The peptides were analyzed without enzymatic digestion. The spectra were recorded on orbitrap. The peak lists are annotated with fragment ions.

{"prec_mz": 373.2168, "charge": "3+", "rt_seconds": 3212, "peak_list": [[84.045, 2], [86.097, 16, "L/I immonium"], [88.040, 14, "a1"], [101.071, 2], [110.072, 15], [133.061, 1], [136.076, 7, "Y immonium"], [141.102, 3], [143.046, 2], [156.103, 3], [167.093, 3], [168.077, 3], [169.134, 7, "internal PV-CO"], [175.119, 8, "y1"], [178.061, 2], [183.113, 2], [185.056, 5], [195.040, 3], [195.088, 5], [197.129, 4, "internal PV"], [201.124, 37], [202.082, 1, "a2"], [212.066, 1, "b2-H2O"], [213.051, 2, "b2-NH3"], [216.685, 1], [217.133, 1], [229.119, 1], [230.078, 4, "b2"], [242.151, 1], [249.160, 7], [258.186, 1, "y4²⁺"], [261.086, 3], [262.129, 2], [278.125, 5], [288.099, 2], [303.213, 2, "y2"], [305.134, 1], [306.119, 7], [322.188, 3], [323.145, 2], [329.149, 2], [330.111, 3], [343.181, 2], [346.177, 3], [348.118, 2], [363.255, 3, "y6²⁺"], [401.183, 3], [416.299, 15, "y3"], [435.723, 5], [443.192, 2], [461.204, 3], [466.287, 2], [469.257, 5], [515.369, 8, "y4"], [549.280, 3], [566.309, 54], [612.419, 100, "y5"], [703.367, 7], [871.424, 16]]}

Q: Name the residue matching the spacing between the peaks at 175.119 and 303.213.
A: Between the peaks lies a gap of 128.094, matching lysine (K), for which the residue mass is 128.095.

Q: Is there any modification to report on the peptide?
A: No, none to report.

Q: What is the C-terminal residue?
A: Arginine [R].

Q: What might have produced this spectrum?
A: DNYIPVIKR
Probability: 0.99

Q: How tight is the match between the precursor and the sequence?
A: Compared with the calculated m/z (373.2170), the error amounts to -0.5 ppm.